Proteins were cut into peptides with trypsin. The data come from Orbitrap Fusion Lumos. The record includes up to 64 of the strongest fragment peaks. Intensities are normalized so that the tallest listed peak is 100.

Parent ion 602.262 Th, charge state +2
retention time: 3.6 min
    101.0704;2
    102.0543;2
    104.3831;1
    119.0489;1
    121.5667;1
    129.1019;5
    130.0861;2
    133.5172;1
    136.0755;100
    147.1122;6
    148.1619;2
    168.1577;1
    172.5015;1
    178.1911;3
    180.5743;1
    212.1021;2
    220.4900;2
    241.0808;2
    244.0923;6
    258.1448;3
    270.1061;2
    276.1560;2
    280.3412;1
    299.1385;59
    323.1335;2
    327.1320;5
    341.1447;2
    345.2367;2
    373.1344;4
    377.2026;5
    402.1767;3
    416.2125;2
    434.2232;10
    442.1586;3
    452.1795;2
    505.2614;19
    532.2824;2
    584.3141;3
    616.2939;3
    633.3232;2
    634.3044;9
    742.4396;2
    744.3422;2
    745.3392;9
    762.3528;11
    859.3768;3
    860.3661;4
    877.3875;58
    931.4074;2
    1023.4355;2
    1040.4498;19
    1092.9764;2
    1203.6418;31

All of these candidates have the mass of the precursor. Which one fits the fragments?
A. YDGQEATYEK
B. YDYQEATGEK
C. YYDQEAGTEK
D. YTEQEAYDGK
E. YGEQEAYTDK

The peptide is YYDQEAGTEK (C). Matched fragment ions of the b and y series: 3 for A, 8 for B, 11 for C, 2 for D and 2 for E.

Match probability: 0.99
Peak labels:
m/z 147.1122: y1 +K
m/z 276.1560: y2 +E
m/z 377.2026: y3 +T
m/z 434.2232: y4 +G
m/z 505.2614: y5 +A
m/z 634.3044: y6 +E
m/z 762.3528: y7 +Q
m/z 877.3875: y8 +D
m/z 1040.4498: y9 +Y
m/z 327.1320: b2 +YY
m/z 442.1586: b3 +D
m/z 129.1019: y1-H2O
m/z 130.0861: y1-NH3
m/z 258.1448: y2-H2O
m/z 416.2125: y4-H2O
m/z 616.2939: y6-H2O
m/z 744.3422: y7-H2O
m/z 745.3392: y7-NH3
m/z 859.3768: y8-H2O
m/z 860.3661: y8-NH3
m/z 1023.4355: y9-NH3
m/z 299.1385: a2
m/z 244.0923: DQ internal
m/z 373.1344: DQE internal
m/z 101.0704: imm Q
m/z 102.0543: imm E
m/z 136.0755: imm Y